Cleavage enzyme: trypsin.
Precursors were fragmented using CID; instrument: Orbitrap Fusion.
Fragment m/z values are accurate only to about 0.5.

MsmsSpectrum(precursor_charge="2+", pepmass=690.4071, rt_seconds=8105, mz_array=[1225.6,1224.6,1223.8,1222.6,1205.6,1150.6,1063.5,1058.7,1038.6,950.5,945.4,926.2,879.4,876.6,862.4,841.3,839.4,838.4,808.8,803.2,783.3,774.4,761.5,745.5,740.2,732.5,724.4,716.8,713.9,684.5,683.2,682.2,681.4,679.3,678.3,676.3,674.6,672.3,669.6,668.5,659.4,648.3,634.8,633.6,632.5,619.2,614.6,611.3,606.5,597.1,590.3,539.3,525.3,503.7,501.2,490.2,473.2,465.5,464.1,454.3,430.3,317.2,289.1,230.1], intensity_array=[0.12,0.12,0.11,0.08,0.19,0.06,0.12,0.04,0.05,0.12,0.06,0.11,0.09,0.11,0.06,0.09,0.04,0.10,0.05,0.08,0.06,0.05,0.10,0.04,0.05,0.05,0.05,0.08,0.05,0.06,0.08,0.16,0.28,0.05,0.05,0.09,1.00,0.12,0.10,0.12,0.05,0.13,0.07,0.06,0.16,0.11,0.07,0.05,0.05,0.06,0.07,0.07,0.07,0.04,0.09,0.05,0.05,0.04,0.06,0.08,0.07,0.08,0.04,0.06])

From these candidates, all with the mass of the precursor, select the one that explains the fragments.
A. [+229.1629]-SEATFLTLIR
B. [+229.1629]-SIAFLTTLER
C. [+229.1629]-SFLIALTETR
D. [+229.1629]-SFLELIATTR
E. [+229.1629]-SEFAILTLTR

Choice B, [+229.1629]-SIAFLTTLER.

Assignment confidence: 0.99
Marked peaks: 619.2 is y5, 732.5 is y6 +L, 879.4 is y7 +F, 950.5 is y8 +A, 1063.5 is y9 +I, 317.2 is b1 +[+229.1629]-S, 430.3 is b2 +I, 648.3 is b4 +AF, 761.5 is b5 +L, 1205.6 is b9, 1058.7 is b8-18, 289.1 is a1, 473.2 is a3, 501.2 is b3 or y4-17, 681.4 is p-18(2+)